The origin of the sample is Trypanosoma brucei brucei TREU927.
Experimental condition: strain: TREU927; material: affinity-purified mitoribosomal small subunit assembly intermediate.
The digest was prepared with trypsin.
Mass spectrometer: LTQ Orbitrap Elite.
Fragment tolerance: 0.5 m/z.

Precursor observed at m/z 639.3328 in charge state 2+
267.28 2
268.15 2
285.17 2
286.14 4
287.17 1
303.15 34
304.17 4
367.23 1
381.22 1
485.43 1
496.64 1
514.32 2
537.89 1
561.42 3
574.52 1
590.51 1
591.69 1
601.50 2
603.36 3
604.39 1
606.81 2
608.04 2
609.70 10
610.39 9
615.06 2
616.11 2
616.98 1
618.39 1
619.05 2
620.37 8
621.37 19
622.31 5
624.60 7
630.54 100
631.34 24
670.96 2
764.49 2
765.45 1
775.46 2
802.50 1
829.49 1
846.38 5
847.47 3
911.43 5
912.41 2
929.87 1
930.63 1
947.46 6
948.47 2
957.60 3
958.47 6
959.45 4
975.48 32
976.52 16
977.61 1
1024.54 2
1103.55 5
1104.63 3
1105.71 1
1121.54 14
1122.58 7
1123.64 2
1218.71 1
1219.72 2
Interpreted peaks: {"285.17": "y2-H2O", "286.14": "y2-NH3", "303.15": "y2", "514.32": "b4", "561.42": "y10²⁺", "630.54": "p-H2O²⁺", "846.38": "b8", "847.47": "b8 M+1", "911.43": "y8", "912.41": "y8 M+1", "947.46": "a9", "957.60": "b9-H2O", "958.47": "b9-NH3", "959.45": "b9-NH3 M+1", "975.48": "b9", "976.52": "b9 M+1", "1024.54": "y9", "1121.54": "y10", "1122.58": "y10 M+1"}
Peptide matches: {"RPIFSSSAEQR": "99%"}
Chemical formula: C54H88N18O18
Backbone bonds with an ion: 6 of 10
Protein match: Uncharacterized protein (30M24.380, Q586P5)
Location: 882-892
Taxon: Trypanosoma brucei
Measured neutral mass: 1276.651 Da